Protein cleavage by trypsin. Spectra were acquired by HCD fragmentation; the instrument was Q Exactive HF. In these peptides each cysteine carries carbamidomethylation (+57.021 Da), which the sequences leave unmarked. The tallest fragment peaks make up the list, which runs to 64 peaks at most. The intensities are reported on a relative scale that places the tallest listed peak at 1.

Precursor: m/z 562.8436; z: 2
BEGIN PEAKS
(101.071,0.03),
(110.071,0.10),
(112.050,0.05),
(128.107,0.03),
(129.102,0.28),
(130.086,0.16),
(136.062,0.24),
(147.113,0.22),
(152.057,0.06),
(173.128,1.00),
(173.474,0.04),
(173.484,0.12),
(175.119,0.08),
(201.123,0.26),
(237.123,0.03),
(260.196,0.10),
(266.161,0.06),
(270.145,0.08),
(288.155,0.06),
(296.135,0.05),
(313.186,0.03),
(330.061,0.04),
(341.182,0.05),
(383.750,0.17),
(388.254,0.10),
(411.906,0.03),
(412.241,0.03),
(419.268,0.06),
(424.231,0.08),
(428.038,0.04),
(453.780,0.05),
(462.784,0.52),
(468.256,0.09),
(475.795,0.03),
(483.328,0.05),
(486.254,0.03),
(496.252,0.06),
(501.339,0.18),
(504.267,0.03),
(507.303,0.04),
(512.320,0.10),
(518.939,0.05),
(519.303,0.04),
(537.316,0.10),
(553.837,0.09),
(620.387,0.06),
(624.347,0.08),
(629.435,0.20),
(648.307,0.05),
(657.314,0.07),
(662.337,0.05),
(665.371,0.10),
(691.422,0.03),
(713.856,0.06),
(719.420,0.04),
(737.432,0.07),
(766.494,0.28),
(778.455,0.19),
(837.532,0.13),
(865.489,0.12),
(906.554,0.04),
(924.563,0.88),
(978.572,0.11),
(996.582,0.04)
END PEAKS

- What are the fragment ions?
  - 110.071: imm(H)
- 129.102: y1-18
- 130.086: y1-17
- 147.113: y1
- 173.128: a2
- 201.123: b2
- 260.196: y2
- 266.161: HK internal
- 270.145: b3-18
- 288.155: b3
- 296.135: SAH internal
- 341.182: b4-18
- 383.750: y7^2
- 388.254: y4
- 419.268: y8^2
- 424.231: SAHK internal
- 453.780: y9-18^2
- 462.784: y9^2
- 468.256: a5
- 496.252: b5
- 501.339: y5
- 512.320: y10^2
- 553.837: prec-18^2
- 624.347: b6
- 629.435: y6
- 719.420: b7-18
- 737.432: b7
- 766.494: y7
- 837.532: y8
- 865.489: b9
- 906.554: y9-18
- 924.563: y9
- 978.572: b10

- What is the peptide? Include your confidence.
  TVSAHKIGALK
How sure: 99%
Runners-up: -

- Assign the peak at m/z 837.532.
  For m/z 837.532, the assignment is y8: the last 8 residues (AHKIGALK), charge 1+.

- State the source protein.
  cysteine desulfurase (K1I37_09000, T0BT78), residues 199 to 209.

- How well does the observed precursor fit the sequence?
  The deviation from the calculated m/z of 562.8429 is +1.2 ppm.